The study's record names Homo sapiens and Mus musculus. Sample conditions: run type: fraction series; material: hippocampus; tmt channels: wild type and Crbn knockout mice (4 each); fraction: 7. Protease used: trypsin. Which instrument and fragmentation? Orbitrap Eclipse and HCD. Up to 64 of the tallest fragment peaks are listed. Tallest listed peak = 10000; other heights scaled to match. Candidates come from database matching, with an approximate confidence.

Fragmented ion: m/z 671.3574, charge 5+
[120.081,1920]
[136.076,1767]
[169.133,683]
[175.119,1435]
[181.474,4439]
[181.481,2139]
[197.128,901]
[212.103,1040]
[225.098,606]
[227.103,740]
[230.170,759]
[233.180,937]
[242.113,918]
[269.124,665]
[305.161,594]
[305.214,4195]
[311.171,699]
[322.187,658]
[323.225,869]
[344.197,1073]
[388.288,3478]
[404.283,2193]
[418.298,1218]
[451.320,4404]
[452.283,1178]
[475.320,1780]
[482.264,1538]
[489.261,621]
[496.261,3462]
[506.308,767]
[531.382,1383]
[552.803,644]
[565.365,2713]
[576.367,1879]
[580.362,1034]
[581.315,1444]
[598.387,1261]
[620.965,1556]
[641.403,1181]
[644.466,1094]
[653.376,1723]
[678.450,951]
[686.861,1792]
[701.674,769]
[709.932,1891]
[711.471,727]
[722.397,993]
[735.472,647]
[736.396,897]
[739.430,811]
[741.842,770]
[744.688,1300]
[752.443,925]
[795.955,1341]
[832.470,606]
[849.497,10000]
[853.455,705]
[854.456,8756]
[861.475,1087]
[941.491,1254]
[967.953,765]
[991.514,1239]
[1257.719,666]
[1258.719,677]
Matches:
  [TMTpro]-VATYDHIGPNVC[Carbamidomethyl]MGDHK[TMTpro]PVFLAFR, probability 99%
Mods: a TMTpro tag on the N-terminus, carbamidomethylation on C12 and a TMTpro tag on K17
Molecular formula: C140[13C]14H236N36[15N]4O39S2
Precursor error: +0.0 ppm
Bond coverage: 20 of 23
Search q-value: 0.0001
Observed mass: 3351.751 Da
Residues the ladder does not order: P9-N10, G14-D15, L21-A22
Fragment assignments:
mz,ion
120.081,imm. F
136.076,imm. Y
169.133,int(PV-CO)
175.119,y1
197.128,int(PV)
212.103,int(PN)
269.124,int(GPN)
305.161,y2-NH3
305.214,cleaved tag
311.171,int(PNV)
322.187,y2
344.197,int(PVF)
404.283,b1
475.320,b2
496.261,b6²⁺
506.308,y4
552.803,b7²⁺
576.367,b3
581.315,b8²⁺
641.403,y8²⁺
653.376,y5
686.861,b10²⁺
709.932,y9²⁺
736.396,b11²⁺
739.430,b4
752.443,y6
795.955,y11²⁺
832.470,y7-NH3
849.497,y7
854.456,b5
861.475,y12²⁺
941.491,y13²⁺
967.953,b15²⁺
991.514,b6